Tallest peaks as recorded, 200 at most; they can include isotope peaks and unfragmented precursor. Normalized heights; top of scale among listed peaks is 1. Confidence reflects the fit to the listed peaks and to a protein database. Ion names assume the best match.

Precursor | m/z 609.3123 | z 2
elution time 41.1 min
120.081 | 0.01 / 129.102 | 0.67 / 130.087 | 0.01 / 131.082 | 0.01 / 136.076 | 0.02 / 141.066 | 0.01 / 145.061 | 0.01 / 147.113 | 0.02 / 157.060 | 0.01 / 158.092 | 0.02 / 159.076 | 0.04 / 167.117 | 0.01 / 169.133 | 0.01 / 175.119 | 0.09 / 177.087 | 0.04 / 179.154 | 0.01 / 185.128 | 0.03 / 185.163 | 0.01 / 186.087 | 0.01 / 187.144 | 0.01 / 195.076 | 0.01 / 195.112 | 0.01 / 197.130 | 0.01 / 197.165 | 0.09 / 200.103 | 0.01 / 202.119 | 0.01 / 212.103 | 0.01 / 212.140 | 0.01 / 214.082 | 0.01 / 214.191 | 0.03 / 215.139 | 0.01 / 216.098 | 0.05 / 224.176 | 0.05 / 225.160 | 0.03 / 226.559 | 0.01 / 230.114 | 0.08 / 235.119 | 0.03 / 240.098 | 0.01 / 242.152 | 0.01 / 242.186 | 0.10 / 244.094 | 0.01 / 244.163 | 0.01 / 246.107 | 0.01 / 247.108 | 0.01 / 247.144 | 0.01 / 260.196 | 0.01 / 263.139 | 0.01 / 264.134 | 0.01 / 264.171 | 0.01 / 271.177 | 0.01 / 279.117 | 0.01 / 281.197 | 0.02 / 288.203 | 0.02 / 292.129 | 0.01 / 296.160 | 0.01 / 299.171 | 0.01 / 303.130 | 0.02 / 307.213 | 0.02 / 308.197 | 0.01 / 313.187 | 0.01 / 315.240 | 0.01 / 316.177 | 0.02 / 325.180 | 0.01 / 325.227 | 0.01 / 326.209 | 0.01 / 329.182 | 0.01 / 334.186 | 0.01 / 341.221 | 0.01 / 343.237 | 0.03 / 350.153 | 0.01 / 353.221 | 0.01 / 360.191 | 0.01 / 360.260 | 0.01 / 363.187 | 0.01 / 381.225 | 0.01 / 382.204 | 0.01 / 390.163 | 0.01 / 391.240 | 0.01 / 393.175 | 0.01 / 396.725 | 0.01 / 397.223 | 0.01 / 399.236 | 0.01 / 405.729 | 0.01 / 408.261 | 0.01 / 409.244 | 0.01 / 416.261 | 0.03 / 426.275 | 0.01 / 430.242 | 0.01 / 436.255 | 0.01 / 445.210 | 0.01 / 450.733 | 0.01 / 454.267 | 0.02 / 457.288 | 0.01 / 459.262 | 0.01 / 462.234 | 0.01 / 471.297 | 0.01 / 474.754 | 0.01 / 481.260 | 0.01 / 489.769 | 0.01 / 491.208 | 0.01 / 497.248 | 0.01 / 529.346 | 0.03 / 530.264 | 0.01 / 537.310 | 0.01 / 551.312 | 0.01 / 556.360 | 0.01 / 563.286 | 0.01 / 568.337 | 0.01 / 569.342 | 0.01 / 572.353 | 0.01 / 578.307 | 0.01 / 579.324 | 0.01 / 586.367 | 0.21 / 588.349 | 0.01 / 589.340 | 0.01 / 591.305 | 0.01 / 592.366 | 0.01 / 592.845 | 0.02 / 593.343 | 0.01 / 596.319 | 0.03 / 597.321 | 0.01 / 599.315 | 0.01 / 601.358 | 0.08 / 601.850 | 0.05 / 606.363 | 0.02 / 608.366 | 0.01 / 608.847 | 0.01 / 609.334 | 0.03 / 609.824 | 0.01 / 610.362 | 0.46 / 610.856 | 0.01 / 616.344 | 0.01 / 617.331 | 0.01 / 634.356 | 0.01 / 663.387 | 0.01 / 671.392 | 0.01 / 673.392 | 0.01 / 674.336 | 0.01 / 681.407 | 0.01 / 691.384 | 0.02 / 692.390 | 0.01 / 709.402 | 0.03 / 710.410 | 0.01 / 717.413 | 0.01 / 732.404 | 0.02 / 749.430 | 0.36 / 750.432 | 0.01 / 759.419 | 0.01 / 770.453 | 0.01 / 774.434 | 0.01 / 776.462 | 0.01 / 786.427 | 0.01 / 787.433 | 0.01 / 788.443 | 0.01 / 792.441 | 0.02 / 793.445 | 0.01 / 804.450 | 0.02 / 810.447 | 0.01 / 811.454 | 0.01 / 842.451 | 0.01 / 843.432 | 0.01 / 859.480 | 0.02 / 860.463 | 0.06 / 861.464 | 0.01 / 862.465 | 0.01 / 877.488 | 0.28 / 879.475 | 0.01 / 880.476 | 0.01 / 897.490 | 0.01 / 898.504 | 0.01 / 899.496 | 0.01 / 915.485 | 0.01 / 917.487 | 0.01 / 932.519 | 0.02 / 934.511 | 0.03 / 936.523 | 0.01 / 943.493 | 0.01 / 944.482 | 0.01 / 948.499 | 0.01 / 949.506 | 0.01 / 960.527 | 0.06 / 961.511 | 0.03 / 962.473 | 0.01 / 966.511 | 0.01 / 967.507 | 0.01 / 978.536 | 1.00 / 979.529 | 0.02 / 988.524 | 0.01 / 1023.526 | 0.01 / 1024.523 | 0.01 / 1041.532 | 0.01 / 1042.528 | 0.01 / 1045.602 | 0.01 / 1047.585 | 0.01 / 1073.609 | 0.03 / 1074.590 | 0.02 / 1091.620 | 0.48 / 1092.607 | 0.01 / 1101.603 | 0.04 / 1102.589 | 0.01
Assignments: y(2) +TG 177.087, b(2) +HP 235.119, b(3) +V 334.186, b(4) +Y 497.248, b(5) +V 596.319, b(6) +L 709.402, b(7) +T 810.447, b(7)²⁺ 405.729, b(8) +S 897.490, b(10) +SG 1041.532, y(2)-H2O 159.076, y(3)-H2O 216.098, y(4)-H2O 303.130, y(5)-H2O 390.163, y(6)-H2O 491.208, b(3)-H2O 316.177, b(5)-H2O 578.307, b(7)-H2O 792.441, b(7)-H2O²⁺ 396.725, b(8)-H2O 879.475, b(9)-H2O 966.511, b(10)-H2O 1023.526, a(6) 681.407, immonium Y 136.076, b(7)-H2O²⁺+i 397.223, b(5)+i 597.321, b(6)+i 710.410, b(7)-H2O+i 793.445, b(7)+i 811.454, b(8)-H2O+i 880.476, b(9)-H2O+i 967.507, b(10)-H2O+i 1024.523, b(10)+i 1042.528
ID: HPVYVLTSSGTG
Posterior probability: 85%
PTMs: none
Monoisotopic mass: 1216.6088 Da
Error: +1.0 ppm
Backbone bonds with an ion: 8 of 11
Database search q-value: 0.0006
Taxon: Fervidobacterium pennivorans
Neutral mass: 1216.610 Da
Cleavage: one end was not made by the enzyme
Order not fixed by the main ion series: H1-P2, S9-G10, T11-G12

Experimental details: Sampled organism(s): Fervidobacterium pennivorans DSM 9078. enzyme=trypsin. Acquisition was done on Orbitrap Exploris 480.